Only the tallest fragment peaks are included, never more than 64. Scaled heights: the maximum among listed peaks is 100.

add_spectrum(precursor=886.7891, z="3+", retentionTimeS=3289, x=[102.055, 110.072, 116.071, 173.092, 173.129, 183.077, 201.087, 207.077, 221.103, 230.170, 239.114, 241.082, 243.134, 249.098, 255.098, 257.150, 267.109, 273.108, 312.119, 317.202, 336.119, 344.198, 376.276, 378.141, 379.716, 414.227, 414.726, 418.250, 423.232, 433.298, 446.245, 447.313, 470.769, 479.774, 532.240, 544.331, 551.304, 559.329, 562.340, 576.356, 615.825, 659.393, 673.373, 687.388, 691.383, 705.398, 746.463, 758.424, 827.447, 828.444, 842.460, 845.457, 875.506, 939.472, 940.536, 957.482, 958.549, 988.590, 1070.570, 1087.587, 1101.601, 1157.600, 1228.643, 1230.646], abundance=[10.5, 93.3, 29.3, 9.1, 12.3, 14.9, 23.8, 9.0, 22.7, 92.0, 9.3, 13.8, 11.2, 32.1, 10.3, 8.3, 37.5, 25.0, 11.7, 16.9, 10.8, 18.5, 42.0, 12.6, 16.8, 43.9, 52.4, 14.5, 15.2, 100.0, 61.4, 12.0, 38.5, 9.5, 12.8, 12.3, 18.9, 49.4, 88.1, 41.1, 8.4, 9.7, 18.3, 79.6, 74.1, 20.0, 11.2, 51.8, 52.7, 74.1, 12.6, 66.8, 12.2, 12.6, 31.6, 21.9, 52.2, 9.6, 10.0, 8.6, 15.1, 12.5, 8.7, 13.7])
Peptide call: (tmt)-SELQASLE(me)EAEASLEHEEGK(tmt)
Estimated probability: 85%
PTMs: a TMT 6/10/11-plex tag on the N-terminus, methylation on E8 and a TMT 6/10/11-plex tag on K20; Chemical formula: C107[13C]8H186N26[15N]2O43; Share of listed intensity explained: 77%; From protein: Myosin-4 (Myh4, Q5SX39); Protein positions: 1542-1561; Taxon: Mus musculus; Precursor neutral mass: 2657.345 Da
Interpreted peaks:
  376.276 y1
  433.298 y2
  562.340 y3
  691.383 y4
  828.444 y5
  414.726 y5(2+)
  957.482 y6
  1070.570 y7
  1157.600 y8
  1228.643 y9
  317.202 b1
  446.245 b2
  559.329 b3
  687.388 b4
  758.424 b5
  845.457 b6
  958.549 b7
  1101.601 b8
  1230.646 b9
  544.331 y3-18
  673.373 y4-18
  939.472 y6-18
  827.447 b6-18
  940.536 b7-18
  418.250 a2
  659.393 a4
  173.092 int EA-28
  183.077 int EA-18
  201.087 int EA
  239.114 int EH-28
  243.134 int EL
  249.098 int EH-18
  255.098 int E(me)E-18
  257.150 int LE(me)
  267.109 int EH
  273.108 int E(me)E
  102.055 imm(E)
  110.072 imm(H)
  230.170 whole tag

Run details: The biological material was derived from Mus musculus. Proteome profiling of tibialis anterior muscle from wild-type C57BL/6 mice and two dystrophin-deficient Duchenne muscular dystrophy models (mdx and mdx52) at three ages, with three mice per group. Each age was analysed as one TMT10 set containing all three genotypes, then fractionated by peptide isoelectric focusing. Conditions of this sample: strain: C57BL/6 background; material: tibialis anterior muscle; health: mixed: healthy and Duchenne muscular dystrophy models; time: 16 weeks of age; multiplexed genotypes: wild type, mdx, mdx52 (3 mice each); fraction: IEF fraction 29. Enzymatic digestion was performed using trypsin. Mass spectrometer: Q Exactive. Fragmentation method: HCD.